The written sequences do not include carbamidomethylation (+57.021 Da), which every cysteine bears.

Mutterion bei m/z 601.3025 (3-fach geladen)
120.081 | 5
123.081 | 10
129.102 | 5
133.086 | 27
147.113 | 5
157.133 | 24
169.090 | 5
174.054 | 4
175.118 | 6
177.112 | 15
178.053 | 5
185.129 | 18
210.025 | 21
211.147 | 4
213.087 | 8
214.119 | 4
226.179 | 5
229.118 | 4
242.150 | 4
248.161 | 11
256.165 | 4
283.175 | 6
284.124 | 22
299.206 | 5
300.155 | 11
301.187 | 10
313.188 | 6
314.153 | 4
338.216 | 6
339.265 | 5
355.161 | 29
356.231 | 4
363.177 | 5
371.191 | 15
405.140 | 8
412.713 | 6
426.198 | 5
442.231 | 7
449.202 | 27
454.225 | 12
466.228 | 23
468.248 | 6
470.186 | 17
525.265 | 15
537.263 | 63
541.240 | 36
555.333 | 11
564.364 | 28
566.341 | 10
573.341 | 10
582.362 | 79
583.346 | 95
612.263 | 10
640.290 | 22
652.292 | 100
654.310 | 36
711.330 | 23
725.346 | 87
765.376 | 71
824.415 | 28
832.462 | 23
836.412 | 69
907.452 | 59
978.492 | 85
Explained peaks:
- y1, 147.113
- y2, 248.161
- y3, 466.228
- y4, 537.263
- y5, 652.292
- y6, 765.376
- y7, 836.412
- y8, 907.452
- y8++, 454.225
- y9, 978.492
- b2, 185.129
- b3, 256.165
- b4, 371.191
- b5, 468.248
- b7, 654.310
- b8, 725.346
- b9, 824.415
- y1-H2O, 129.102
- y3-NH3, 449.202
- a2, 157.133
- DP internal, 213.087
- AAA internal, 214.119
- LD internal, 229.118
- AAV internal, 242.150
- ADP internal, 284.124
- LAD internal, 300.155
- AAVA internal, 313.188
- PDAA internal, 355.161
- DAW(diox) internal, 405.140
- PDAAVA internal, 525.265
Best candidate: ALADPDAAVAAALDAW(diox)TK
Assignment confidence: 0.90
Theoretical neutral mass: 1800.8894 Da
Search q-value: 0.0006
Organism: Chlamydomonas reinhardtii
Observed mass: 1800.886 Da
Order not shown by the fragments: A1-L2, D6-A7

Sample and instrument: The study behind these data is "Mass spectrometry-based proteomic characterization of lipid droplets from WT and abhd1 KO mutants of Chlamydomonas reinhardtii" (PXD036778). The sample under study is from Chlamydomonas reinhardtii. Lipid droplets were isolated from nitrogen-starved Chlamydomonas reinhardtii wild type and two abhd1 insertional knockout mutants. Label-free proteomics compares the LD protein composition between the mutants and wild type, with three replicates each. Sample details: material: isolated lipid droplets; treatment: nitrogen starvation; genotype: abhd1-2 knockout. Digestion of the proteins employed trypsin. Analysis was carried out on Q Exactive HF.